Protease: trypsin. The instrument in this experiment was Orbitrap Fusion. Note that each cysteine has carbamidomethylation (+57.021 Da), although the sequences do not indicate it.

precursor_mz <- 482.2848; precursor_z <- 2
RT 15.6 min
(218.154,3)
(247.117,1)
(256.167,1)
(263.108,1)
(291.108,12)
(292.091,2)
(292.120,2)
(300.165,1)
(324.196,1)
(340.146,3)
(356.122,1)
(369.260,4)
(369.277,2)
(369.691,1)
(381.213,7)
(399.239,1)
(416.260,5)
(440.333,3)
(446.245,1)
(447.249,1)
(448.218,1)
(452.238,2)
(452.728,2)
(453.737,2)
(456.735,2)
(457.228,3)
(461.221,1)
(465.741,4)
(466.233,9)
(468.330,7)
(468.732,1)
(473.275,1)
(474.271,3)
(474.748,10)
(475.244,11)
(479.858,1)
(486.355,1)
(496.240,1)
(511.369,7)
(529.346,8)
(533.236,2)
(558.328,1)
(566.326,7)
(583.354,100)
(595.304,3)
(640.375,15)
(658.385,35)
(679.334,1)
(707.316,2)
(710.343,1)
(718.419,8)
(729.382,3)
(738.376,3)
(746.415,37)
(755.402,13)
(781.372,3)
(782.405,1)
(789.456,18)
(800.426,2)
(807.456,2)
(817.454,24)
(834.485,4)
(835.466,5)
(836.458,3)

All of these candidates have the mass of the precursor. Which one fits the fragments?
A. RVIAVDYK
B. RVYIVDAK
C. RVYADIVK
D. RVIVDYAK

The peptide is RVIVDYAK (D).

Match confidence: almost certain
Annotated peaks: 218.15 [y2 +AK], 381.21 [y3 +Y], 496.24 [y4 +D], 595.30 [y5 +V], 807.46 [y7 +VI], 369.26 [b3 +RVI], 468.33 [b4 +V], 583.35 [b5 +D], 746.42 [b6 +Y], 817.45 [b7 +A], 789.46 [y7-H2O], 566.33 [b5-NH3], 729.38 [b6-NH3], 800.43 [b7-NH3], 440.33 [a4], 718.42 [a6], 473.28 [precursor-H2O++]